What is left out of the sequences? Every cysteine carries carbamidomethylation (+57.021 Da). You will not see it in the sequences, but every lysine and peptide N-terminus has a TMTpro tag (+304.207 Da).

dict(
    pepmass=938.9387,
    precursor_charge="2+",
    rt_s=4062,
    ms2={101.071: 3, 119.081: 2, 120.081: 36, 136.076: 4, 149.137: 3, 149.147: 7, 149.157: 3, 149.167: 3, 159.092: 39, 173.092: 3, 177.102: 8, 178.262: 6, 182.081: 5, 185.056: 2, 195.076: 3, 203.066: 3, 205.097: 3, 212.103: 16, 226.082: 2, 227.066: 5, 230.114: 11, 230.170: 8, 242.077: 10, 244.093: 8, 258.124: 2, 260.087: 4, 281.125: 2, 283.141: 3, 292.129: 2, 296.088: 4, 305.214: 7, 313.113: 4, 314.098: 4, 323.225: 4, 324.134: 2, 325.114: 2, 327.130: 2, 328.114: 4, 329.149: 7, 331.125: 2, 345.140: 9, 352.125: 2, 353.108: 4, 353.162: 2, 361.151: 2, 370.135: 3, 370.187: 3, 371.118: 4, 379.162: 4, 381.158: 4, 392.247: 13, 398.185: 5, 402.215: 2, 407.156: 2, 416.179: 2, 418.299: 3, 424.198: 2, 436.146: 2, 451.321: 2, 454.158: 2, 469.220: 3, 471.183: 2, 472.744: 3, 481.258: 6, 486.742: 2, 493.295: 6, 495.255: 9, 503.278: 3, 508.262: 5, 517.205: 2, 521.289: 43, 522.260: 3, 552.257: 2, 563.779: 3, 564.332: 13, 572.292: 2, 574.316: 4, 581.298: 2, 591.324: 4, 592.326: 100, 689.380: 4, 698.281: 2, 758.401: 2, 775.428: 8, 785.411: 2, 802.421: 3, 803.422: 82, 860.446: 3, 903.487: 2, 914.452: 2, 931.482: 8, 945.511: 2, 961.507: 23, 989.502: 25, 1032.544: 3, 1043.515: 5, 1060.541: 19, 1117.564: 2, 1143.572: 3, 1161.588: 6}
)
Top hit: SEAPNWATQDSGFY
Posterior probability: 99%
Other candidates: none
Modifications: only the fixed ones | Chemical formula: C78[13C]7H118N18[15N]2O28 | Calculated mass: 1875.8600 Da | Bonds covered: 10 of 13 | Protein: Eukaryotic translation initiation factor 3 subunit E (Eif3e, P60229) | Protein positions: 432-445 | Residues the ladder does not order: Q9-G12
Fragment matches:
182.081 → y1
329.149 → y2
392.247 → b1
521.289 → b2
592.326 → b3
689.380 → b4
803.422 → b5
989.502 → b6
1060.541 → b7
1161.588 → b8
698.281 → y6-18
503.278 → b2-18
574.316 → b3-18
785.411 → b5-18
1043.515 → b7-17
1143.572 → b8-18
493.295 → a2
564.332 → a3
775.428 → a5
961.507 → a6
1032.544 → a7
173.092 → int AT
177.102 → int GF-28
185.056 → int DS-18
203.066 → int DS
205.097 → int GF
212.103 → int PN
230.114 → int TQ
242.077 → int DSG-18
244.093 → int QD
258.124 → int WA
260.087 → int DSG
283.141 → int APN
292.129 → int SGF
313.113 → int QDS-18
327.130 → int TQD-18
331.125 → int QDS
345.140 → int TQD
398.185 → int PNW
407.156 → int DSGF
416.179 → int ATQD
469.220 → int APNW
101.071 → immonium Q
120.081 → immonium F
136.076 → immonium Y
159.092 → immonium W
305.214 → intact tag

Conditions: In terms of species, the sample is from Mus musculus. Conditions of this sample: material: heart. The digesting enzyme was trypsin. The spectra come from Orbitrap Fusion Lumos, and fragmentation was by HCD.